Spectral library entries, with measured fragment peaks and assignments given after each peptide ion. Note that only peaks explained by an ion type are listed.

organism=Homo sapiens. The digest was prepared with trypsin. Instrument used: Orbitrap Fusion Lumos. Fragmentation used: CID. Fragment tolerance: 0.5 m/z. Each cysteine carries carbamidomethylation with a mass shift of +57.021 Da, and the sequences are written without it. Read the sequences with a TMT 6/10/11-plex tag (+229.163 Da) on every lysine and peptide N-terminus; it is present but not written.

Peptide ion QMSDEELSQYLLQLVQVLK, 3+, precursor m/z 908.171
[376.3:190] = y1
[489.5:171] = y2
[588.5:90] = y3
[716.5:117] = y4
[717.6:26] = y4 isotope
[720.9:109] = b10++
[777.6:79] = b11++
[815.6:102] = y5
[816.7:27] = y5 isotope
[834.1:126] = b12++
[928.8:44] = y6
[954.7:405] = b14++
[1004.1:363] = b15++
[1117.8:999] = b17++ or y17++
[1174.4:323] = b18++
[1440.7:22] = b10
Est. probability: 99%

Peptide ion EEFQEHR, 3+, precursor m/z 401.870
[120.1:112] = imm F
[175.2:140] = y1
[285.2:35] = y4++
[312.3:244] = y2
[358.6:211] = y5++
[359.3:162] = b1
[396.2:999] = precursor-H2O+++
[423.5:124] = y6++
[441.3:431] = y3
[442.3:63] = y3 isotope
[488.3:734] = b2
[489.3:97] = b2 isotope
[515.5:120] = b6++
[552.3:133] = y4-NH3
[553.2:33] = y4-NH3 isotope
[569.3:163] = y4
[570.3:40] = y4 isotope
[635.4:289] = b3
[636.4:57] = b3 isotope
[763.5:45] = b4
[892.5:55] = b5
Est. probability: 99%